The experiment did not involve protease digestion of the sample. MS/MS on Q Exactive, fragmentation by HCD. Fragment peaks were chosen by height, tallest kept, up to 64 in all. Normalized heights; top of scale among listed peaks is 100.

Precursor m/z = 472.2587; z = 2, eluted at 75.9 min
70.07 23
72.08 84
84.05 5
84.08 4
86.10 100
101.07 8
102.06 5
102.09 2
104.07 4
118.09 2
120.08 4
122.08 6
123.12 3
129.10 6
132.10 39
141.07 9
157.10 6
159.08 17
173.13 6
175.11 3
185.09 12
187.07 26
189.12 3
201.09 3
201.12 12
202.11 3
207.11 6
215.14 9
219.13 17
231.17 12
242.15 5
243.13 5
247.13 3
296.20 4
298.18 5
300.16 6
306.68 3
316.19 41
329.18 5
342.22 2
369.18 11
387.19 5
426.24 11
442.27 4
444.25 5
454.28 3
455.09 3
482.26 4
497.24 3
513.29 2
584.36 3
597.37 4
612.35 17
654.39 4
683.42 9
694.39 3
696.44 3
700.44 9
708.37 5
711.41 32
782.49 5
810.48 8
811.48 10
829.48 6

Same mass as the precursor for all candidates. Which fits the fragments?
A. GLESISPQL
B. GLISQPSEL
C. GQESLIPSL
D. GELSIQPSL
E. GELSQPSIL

D
b and y ions that find a matching peak: 4 for A, 1 for B, 3 for C, 7 for D and 4 for E.

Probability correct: 99%
Fragment annotation: imm. P (70.07), imm. E-H2O (84.05), imm. L/I (86.10), imm. Q (101.07), imm. E (102.06), y_1 (132.10), PS-CO internal (157.10), a_2 (159.08), PS internal (185.09), b_2 (187.07), y_2-H2O (201.12), EL-CO internal (215.14), y_2 (219.13), IQ internal (242.15), EL internal (243.13), y_3-H2O (298.18), b_3 (300.16), y_3 (316.19), SIQ internal (329.18), b_4-H2O (369.18), b_4 (387.19), y_4-H2O (426.24), LSIQ internal (442.27), y_4 (444.25), b_5-H2O (482.26)